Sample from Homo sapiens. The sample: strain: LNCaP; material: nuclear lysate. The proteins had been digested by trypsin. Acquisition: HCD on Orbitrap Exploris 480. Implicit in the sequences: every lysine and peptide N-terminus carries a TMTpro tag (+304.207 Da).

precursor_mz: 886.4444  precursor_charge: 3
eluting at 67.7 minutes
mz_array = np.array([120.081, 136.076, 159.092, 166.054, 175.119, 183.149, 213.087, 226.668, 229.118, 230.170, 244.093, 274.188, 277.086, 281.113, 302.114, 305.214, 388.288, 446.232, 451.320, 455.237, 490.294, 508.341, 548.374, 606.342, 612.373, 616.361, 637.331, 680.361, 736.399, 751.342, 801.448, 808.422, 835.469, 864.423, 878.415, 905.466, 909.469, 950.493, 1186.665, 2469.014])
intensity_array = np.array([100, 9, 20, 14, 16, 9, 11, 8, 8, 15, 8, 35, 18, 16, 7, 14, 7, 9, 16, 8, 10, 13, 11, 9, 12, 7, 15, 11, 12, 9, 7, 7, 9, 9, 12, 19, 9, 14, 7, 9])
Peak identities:
| m/z | ion |
|---|---|
| 159.09 | W immonium |
| 175.12 | y1+ |
| 274.19 | y2+ |
| 305.21 | whole tag |
| 446.23 | y4+ |
| 490.29 | b3+ |
| 637.33 | b4+ |
| 736.40 | b5+ |
| 751.34 | y7+ |
| 835.47 | b6+ |
| 864.42 | y8+ |
| 950.49 | b7+ |
Peptide candidates: {"GAGM[Oxidation]VVDWEQETGLLMSSGDVR": 0.90}
PTMs: oxidation on M4; Monoisotopic mass: 2656.2797 Da; Bonds covered: 10 of 21; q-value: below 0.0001; Protein match: Regulatory-associated protein of mTOR (RPTOR, Q8N122); Protein positions: 1124-1145; Species: Homo sapiens; Neutral mass: 2656.311 Da